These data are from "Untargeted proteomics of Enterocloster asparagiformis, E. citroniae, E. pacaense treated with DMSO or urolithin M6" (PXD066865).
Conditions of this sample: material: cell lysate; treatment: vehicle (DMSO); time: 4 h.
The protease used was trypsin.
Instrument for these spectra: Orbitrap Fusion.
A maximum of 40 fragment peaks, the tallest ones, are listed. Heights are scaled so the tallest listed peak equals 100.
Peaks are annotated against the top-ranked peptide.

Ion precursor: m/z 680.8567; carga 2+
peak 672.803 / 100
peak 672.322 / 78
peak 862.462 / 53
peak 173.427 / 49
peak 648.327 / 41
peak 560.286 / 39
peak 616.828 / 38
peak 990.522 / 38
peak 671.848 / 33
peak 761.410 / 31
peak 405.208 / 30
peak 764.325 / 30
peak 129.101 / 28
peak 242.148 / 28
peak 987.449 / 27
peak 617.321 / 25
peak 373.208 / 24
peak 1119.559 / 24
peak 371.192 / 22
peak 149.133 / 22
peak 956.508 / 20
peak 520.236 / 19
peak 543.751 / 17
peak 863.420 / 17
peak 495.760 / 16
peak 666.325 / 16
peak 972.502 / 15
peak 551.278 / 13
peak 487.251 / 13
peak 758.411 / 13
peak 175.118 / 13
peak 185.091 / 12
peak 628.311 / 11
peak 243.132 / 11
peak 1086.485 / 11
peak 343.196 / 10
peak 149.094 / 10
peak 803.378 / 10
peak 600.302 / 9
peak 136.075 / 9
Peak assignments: 175.12 y1, 405.21 y3, 520.24 y4, 648.33 y5, 761.41 y6, 862.46 y7, 990.52 y8, 495.76 y8²⁺, 1119.56 y9, 560.29 y9²⁺, 616.83 y10²⁺, 242.15 b3, 371.19 b4, 600.30 b6, 956.51 b9, 972.50 y8-H2O, 487.25 y8-NH3²⁺, 551.28 y9-H2O²⁺, 343.20 a4, 671.85 p-H2O²⁺, 243.13 internal LE
Match: GALEQTIKDTER
Estimated confidence: 99%
PTMs: none; Calculated monoisotopic mass: 1359.6994 Da; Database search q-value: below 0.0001; Protein: Phosphoenolpyruvate-protein phosphotransferase (ptsP, A0ABV1DEZ5); Position in protein: 43-54; Species: Enterocloster hominis; Neutral mass: 1359.699 Da